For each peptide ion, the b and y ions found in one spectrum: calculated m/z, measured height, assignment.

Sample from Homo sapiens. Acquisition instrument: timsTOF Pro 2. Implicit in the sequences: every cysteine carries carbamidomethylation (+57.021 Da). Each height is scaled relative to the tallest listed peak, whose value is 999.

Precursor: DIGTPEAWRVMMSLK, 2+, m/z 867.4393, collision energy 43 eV
260.197 / 871 = y2
286.140 / 811 = b3
387.187 / 766 = b4
478.269 / 999 = y4
609.310 / 721 = y5
864.479 / 721 = y7
870.399 / 240 = b8
1050.559 / 623 = y8
1121.596 / 300 = y9
1250.638 / 406 = y10
1256.609 / 428 = b11
1347.691 / 68 = y11
1387.650 / 278 = b12
1474.682 / 330 = b13

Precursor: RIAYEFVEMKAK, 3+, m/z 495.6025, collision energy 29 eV
218.150 / 39 = y2
239.146 / 4 = y4(2+)
270.192 / 32 = b2
317.171 / 31 = b5(2+)
341.230 / 241 = b3
346.245 / 185 = y3
353.202 / 42 = y6(2+)
390.706 / 40 = b6(2+)
426.736 / 36 = y7(2+)
440.240 / 43 = b7(2+)
477.285 / 213 = y4
491.257 / 30 = y8(2+)
504.293 / 544 = b4
606.328 / 359 = y5
608.308 / 22 = y10(2+)
633.336 / 999 = b5
634.329 / 399 = b10(2+)
669.847 / 65 = b11(2+)
705.396 / 397 = y6
780.404 / 574 = b6
852.465 / 202 = y7
879.472 / 47 = b7
981.507 / 57 = y8
1008.515 / 45 = b8
1139.555 / 16 = b9
1215.608 / 20 = y10
1267.650 / 9 = b10

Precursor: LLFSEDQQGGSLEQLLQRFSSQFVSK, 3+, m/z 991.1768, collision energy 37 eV
590.318 / 956 = b5
695.372 / 712 = y6
705.345 / 895 = b6
782.404 / 443 = y7
784.433 / 878 = y13(2+)
833.404 / 634 = b7
905.497 / 999 = y15(2+)
961.463 / 434 = b8
977.523 / 452 = y17(2+)
1006.034 / 739 = y18(2+)
1095.563 / 530 = b19(2+)
1134.093 / 730 = y20(2+)
1191.606 / 921 = y21(2+)
1299.643 / 964 = y23(2+)
1373.178 / 869 = y24(2+)

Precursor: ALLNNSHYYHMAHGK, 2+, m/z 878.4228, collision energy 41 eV
298.213 / 796 = b3
341.193 / 999 = y3
412.230 / 535 = y4
412.255 / 363 = b4
526.298 / 763 = b5
543.271 / 579 = y5
613.330 / 579 = b6
680.330 / 649 = y6
750.389 / 516 = b7
843.393 / 922 = y7
913.453 / 471 = b8
1143.515 / 299 = y9
1213.575 / 445 = b10
1415.652 / 388 = b12
1552.711 / 299 = b13

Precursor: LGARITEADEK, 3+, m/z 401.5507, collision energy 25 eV
276.155 / 248 = y2
391.182 / 199 = y3
398.251 / 182 = b4
462.219 / 188 = y4
481.251 / 308 = y8(2+)
511.335 / 93 = b5
516.770 / 170 = y9(2+)
545.280 / 999 = y10(2+)
591.262 / 126 = y5
612.383 / 87 = b6
741.425 / 89 = b7
805.394 / 166 = y7
961.495 / 89 = y8

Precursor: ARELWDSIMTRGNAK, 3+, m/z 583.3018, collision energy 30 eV
323.685 / 543 = y6(2+)
357.188 / 999 = b3
389.205 / 503 = y7(2+)
389.214 / 375 = y4
470.272 / 684 = b4
486.251 / 530 = b8(2+)
546.777 / 711 = y10(2+)
646.363 / 630 = y6
656.352 / 416 = b5
680.346 / 590 = b11(2+)
696.359 / 711 = y12(2+)
760.880 / 617 = y13(2+)
765.878 / 818 = b13(2+)
771.378 / 469 = b6
777.404 / 590 = y7
801.396 / 811 = b14(2+)
858.410 / 490 = b7
890.488 / 248 = y8
971.495 / 657 = b8
977.520 / 563 = y9
1092.547 / 389 = y10

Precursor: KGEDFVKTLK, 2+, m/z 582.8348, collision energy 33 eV
315.166 / 999 = b3
361.245 / 590 = y3
430.193 / 722 = b4
489.340 / 584 = y4
577.262 / 740 = b5
588.408 / 813 = y5
676.330 / 770 = b6
735.476 / 421 = y6
804.425 / 445 = b7
850.503 / 301 = y7
905.473 / 391 = b8
979.546 / 704 = y8
1018.557 / 488 = b9
1036.567 / 481 = y9

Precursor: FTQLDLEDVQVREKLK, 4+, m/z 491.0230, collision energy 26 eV
260.197 / 197 = y2
337.221 / 295 = y5(2+)
377.182 / 241 = b3
386.756 / 18 = y6(2+)
450.785 / 269 = y7(2+)
490.266 / 212 = b4
500.319 / 252 = y8(2+)
517.334 / 175 = y4
557.833 / 999 = y9(2+)
605.293 / 208 = b5
622.354 / 448 = y10(2+)
673.436 / 197 = y5
678.896 / 186 = y11(2+)
718.377 / 149 = b6
736.409 / 422 = y12(2+)
772.504 / 159 = y6
847.420 / 66 = b7
900.562 / 100 = y7
1114.658 / 92 = y9

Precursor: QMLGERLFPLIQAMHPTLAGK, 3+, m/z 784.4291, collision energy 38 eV
260.106 / 359 = b2
293.682 / 511 = y6(2+)
388.255 / 293 = y4
488.258 / 379 = b8(2+)
489.303 / 258 = y5
527.279 / 503 = y10(2+)
536.784 / 398 = b9(2+)
559.254 / 187 = b5
583.821 / 297 = y11(2+)
586.356 / 297 = y6
593.326 / 574 = b10(2+)
640.363 / 406 = y12(2+)
649.868 / 340 = b11(2+)
688.890 / 535 = y13(2+)
715.356 / 140 = b6
723.415 / 999 = y7
749.416 / 843 = b13(2+)
762.424 / 250 = y14(2+)
828.440 / 187 = b7
854.455 / 70 = y8
883.466 / 215 = b15(2+)
897.016 / 285 = y16(2+)
925.492 / 250 = y9
961.538 / 203 = y17(2+)
975.508 / 277 = b8
990.048 / 332 = y18(2+)
1046.590 / 425 = y19(2+)
1053.551 / 449 = y10
1074.576 / 421 = b19(2+)
1103.087 / 324 = b20(2+)
1112.111 / 273 = y20(2+)
1166.635 / 316 = y11
1185.645 / 109 = b10
1298.729 / 234 = b11
1376.772 / 109 = y13